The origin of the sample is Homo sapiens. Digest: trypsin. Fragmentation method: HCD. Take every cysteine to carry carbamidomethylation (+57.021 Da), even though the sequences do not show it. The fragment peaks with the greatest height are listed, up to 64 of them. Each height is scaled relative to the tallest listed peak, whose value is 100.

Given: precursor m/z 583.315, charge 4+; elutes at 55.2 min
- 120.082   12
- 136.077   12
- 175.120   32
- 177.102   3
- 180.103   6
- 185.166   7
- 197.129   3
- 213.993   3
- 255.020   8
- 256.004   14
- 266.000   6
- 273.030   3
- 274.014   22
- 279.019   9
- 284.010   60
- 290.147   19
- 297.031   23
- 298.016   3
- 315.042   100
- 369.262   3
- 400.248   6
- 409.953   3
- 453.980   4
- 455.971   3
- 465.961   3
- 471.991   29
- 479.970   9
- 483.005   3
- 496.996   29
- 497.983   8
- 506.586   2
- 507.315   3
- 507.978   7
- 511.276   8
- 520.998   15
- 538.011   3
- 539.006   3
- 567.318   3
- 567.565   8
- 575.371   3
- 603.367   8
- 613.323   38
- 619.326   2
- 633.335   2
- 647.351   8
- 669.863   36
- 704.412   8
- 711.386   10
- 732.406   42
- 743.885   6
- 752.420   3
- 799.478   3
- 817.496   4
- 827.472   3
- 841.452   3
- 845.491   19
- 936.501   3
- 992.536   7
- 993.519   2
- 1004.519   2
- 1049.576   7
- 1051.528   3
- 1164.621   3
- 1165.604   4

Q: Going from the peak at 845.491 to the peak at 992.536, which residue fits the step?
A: Spacing 147.045 -> methionine (M) with oxidation, residue mass 147.035.

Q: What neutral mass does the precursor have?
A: 2329.231 Da, which is the difference m/z − 1.00728 multiplied by 4.

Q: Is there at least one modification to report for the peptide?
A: Yes. Present: oxidation on M8.

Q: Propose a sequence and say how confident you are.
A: LVRAYELM[Oxidation]LGFYGIRLEDR (firm, 99%)

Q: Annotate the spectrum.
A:
* 175.120 = y1
* 290.147 = y2
* 511.276 = y8++
* 613.323 = y10++
* 669.863 = y11++
* 369.262 = b3
* 603.367 = b5
* 732.406 = b6
* 845.491 = b7
* 992.536 = b8
* 841.452 = y7-NH3
* 1004.519 = y8-NH3
* 185.166 = a2
* 575.371 = a5
* 704.412 = a6
* 817.496 = a7
* 567.318 = precursor-CH4SO++++
* 120.082 = immonium F
* 136.077 = immonium Y

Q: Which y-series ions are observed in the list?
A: y1, y2, y8, y10 and y11.

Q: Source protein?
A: Opioid growth factor receptor (OGFR, Q9NZT2), residues 167 to 185.

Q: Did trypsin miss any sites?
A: 2 missed, following R3 and R15.

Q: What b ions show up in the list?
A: b3, b5, b6, b7 and b8.